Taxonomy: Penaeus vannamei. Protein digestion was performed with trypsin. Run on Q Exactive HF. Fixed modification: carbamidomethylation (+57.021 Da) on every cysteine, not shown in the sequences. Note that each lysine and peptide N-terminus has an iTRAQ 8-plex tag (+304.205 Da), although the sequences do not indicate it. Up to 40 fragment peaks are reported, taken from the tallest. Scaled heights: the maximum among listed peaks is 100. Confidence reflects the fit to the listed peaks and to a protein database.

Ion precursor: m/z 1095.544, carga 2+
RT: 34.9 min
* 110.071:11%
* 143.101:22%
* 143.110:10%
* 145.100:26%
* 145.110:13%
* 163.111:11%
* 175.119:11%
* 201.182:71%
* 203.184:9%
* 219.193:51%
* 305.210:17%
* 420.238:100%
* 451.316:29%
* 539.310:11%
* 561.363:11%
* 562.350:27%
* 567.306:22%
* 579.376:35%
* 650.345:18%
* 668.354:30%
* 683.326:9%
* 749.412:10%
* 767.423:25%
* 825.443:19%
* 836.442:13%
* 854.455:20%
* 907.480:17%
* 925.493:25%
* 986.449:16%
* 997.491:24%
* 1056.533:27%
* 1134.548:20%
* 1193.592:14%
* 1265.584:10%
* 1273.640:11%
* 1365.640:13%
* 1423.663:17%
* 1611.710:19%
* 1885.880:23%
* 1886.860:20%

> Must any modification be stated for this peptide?
Negative.

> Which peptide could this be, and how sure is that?
DFTVSAMHGDMDQK
Certainty: secure
Runners-up: none in contention

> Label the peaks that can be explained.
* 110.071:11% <immonium H>
* 143.101:22% <n/a>
* 143.110:10% <n/a>
* 145.100:26% <n/a>
* 145.110:13% <n/a>
* 163.111:11% <n/a>
* 175.119:11% <n/a>
* 201.182:71% <n/a>
* 203.184:9% <n/a>
* 219.193:51% <n/a>
* 305.210:17% <whole tag>
* 420.238:100% <b1+>
* 451.316:29% <y1+>
* 539.310:11% <a2+>
* 561.363:11% <y2-H2O+>
* 562.350:27% <y2-NH3+>
* 567.306:22% <b2+>
* 579.376:35% <y2+>
* 650.345:18% <b3-H2O+>
* 668.354:30% <b3+>
* 683.326:9% <b10++>
* 749.412:10% <b4-H2O+>
* 767.423:25% <b4+>
* 825.443:19% <y4+>
* 836.442:13% <b5-H2O+>
* 854.455:20% <b5+>
* 907.480:17% <b6-H2O+>
* 925.493:25% <b6+>
* 986.449:16% <n/a>
* 997.491:24% <y6+>
* 1056.533:27% <b7+>
* 1134.548:20% <y7+>
* 1193.592:14% <b8+>
* 1265.584:10% <y8+>
* 1273.640:11% <n/a>
* 1365.640:13% <b10+>
* 1423.663:17% <y10+>
* 1611.710:19% <b12+>
* 1885.880:23% <n/a>
* 1886.860:20% <n/a>

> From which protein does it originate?
Eukaryotic initiation factor 4A (U5YDS9), residues 318 to 331 (not unique: other genes encoding it, 2).

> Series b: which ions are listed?
b1, b2, b3, b4, b5, b6, b7, b8, b10 and b12.

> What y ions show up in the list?
y1, y2, y4, y6, y7, y8 and y10.